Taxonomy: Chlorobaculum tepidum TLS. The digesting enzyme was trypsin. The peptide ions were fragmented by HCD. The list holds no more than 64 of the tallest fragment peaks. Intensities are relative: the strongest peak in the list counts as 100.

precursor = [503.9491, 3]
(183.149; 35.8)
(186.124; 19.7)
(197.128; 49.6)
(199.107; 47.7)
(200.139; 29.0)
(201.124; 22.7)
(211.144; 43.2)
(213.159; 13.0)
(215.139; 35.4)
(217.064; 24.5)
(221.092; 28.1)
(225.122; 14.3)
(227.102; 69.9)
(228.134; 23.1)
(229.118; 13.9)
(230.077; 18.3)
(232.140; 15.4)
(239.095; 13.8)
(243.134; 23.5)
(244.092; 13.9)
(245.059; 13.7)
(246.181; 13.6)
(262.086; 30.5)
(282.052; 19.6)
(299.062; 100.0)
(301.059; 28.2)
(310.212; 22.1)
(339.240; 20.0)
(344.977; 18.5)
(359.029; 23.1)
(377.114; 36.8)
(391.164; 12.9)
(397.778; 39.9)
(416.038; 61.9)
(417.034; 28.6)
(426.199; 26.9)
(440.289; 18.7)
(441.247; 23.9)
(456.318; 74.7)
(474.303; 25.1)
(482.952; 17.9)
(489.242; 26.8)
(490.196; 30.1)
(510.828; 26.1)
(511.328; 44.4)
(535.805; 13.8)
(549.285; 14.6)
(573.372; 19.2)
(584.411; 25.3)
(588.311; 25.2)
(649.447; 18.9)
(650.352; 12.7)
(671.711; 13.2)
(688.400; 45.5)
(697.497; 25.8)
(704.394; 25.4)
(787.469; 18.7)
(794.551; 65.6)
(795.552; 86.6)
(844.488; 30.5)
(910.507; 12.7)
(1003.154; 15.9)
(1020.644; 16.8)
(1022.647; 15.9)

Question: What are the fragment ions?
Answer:
y4: 456.318
y7: 794.551
y7++: 397.778
b3: 377.114
b2: 262.086
b4: 490.196
b4-CH4SO: 426.199
y9++: 510.828
y6: 697.497
y5: 584.411
internal PLV: 310.212
internal PLK: 339.240
y9: 1020.644
b2-NH3: 245.059
y2: 246.181

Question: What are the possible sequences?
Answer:
  M[+15.9949]NDLPEPLKPLVK (99%)

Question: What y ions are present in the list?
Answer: y2, y4, y5, y6, y7 and y9.

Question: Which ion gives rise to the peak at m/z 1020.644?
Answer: It is y9 at m/z 1020.644: the last 9 residues (PEPLKPLVK), charge 1+.